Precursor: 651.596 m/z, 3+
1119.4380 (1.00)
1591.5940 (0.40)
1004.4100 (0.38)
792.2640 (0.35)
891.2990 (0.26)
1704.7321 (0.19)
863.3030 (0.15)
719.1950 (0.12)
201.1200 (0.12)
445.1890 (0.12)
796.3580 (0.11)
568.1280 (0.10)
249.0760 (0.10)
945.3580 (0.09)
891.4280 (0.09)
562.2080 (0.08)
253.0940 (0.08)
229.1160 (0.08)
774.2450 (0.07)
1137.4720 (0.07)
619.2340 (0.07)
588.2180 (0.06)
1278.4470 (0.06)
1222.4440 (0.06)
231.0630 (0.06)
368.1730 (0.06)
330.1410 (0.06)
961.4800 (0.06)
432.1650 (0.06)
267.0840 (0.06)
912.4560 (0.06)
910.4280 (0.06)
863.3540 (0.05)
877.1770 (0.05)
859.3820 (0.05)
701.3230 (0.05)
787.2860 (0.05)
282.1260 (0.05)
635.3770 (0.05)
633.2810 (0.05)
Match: HDGHDDDVIDIEDDLDD
Certainty: very high
Close rivals: none close
Chemical formula: C78H113N21O38
Bond coverage: 8 of 16
Residues whose order the peaks leave open: H1-D2, G3-D5, I11-D14
Fragment annotation:
201.1200 int ID-CO
229.1160 int ID
231.0630 y2-H2O+
249.0760 y2+
253.0940 b2+
282.1260 a3+
562.2080 b5+
774.2450 b7-H2O+
787.2860 b14-H2O++
792.2640 b7+
891.2990 b8+
1004.4100 b9+
1119.4380 b10+
1591.5940 b14+
1704.7321 b15+

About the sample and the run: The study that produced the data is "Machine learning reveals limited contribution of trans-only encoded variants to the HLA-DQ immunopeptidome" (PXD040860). The sample comes from Homo sapiens. Sample details: run type: fraction series; strain: IHW09063; material: HLA-homozygous B lymphoblastoid cells; medium: RPMI with 15% fetal bovine serum and sodium pyruvate; extract: HLA-DQ-bound peptides (SPVL3 antibody affinity eluate); fraction: RP-HPLC fraction 21. The workflow contained no protease digestion step. Data acquired on TripleTOF 5600.